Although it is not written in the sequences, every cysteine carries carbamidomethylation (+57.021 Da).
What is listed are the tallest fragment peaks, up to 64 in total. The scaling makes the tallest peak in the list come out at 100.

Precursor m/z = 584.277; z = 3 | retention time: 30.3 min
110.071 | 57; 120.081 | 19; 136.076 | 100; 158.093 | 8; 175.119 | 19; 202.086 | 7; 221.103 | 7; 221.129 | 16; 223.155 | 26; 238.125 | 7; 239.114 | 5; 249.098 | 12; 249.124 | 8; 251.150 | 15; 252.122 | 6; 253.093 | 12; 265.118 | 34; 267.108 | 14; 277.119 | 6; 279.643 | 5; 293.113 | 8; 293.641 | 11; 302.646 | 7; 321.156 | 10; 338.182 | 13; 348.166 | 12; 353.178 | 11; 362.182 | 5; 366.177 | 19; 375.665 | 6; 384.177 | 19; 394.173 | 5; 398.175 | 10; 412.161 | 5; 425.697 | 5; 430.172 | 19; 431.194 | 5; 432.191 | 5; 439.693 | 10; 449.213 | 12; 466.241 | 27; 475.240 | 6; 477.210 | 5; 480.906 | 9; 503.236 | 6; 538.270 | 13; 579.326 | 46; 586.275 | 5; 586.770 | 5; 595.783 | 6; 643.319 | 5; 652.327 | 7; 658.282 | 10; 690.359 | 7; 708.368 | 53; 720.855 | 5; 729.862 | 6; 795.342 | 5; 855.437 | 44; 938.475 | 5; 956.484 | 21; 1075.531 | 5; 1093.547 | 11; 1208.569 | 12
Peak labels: 136.08 (imm(Y)), 110.07 (imm(H)), 708.37 (y5), 579.33 (y4), 855.44 (y6), 265.12 (a2), 466.24 (y3), 223.16 (internal-HI-CO), 956.48 (y7), 430.17 (b3), 175.12 (y1), 366.18 (internal-HID), 120.08 (imm(F)), 221.13 (internal-TF-CO), 251.15 (internal-HI), 267.11 (internal-EH), 538.27 (y8-H2O++), 338.18 (y2), 249.10 (internal-EH-H2O), 253.09 (internal-DH), 1208.57 (y9), 449.21 (y3-NH3), 1093.55 (y8), 398.18 (b6++), 439.69 (b7-H2O++), 321.16 (y2-NH3), 658.28 (b5), 293.11 (b2), 158.09 (y1-NH3), 249.12 (internal-TF), 652.33 (y10-H2O++), 690.36 (y5-H2O), 221.10 (internal-HT-H2O), 595.78 (y9-H2O++), 503.24 (internal-HIDH), 277.12 (internal-FE), 729.86 (y11++), 239.11 (internal-HT), 795.34 (b6), 412.16 (b3-H2O), 1075.53 (y8-H2O), 720.86 (y11-H2O++), 938.48 (y7-H2O)
Top candidate: YEHIDHTFEIQYR
Match probability: 0.99
Runners-up: none found
Calculated mass: 1749.8111 Da
Matched intensity: 83%
Observed mass: 1749.809 Da

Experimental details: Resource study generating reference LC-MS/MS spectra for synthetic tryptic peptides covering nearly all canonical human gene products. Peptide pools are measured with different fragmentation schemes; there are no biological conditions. Fragmentation method: HCD. Origin: chemical peptide synthesis.